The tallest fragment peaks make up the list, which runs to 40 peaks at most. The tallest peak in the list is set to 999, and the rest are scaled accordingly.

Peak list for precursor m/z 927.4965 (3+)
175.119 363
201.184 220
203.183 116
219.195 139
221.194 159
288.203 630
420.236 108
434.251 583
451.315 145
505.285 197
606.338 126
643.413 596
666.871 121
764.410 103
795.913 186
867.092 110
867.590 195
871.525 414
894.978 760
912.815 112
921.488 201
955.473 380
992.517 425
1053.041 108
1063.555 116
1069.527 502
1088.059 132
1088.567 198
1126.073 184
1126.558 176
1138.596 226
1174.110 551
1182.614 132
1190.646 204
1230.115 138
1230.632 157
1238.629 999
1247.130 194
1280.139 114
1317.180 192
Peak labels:
y1 175.119
y2 288.203
b1 434.251
b2 505.285
b3 606.338
y5 643.413
b10++ 666.871
b5 764.410
b12++ 795.913
y7 871.525
y15++ 894.978
p-H2O+++ 921.488
b15++ 955.473
b7 992.517
b8 1063.555
b17++ 1069.527
y19++ 1088.059
y19++ iso1 1088.567
b18++ 1126.073
y20++ 1138.596
y21++ 1174.110
b19++ 1182.614
y10 1190.646
b20-NH3++ 1238.629
b20++ 1247.130
Interpretation: (+304.21)-EATASIDAIREEGFDIDLIELR - firm
Chemical formula: C114[13C]7H198N31[15N]O42; Mass error: +4.7 ppm; Intensity explained: 80%; Bonds covered: 14 of 21; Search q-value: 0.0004; Source protein: Transketolase-like pyrimidine-binding domain-containing protein (PTTT1_LOCUS10508, A0A8J9SH34); Order taken from the database: A4-S5, I6-D7, I9-R10, G13-D15, I16-D17

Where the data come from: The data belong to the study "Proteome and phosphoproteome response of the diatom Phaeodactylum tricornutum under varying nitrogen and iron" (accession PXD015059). The sample comes from Phaeodactylum tricornutum. Sample details: material: cells. Proteolysis: trypsin. The instrument used was LTQ Orbitrap Velos.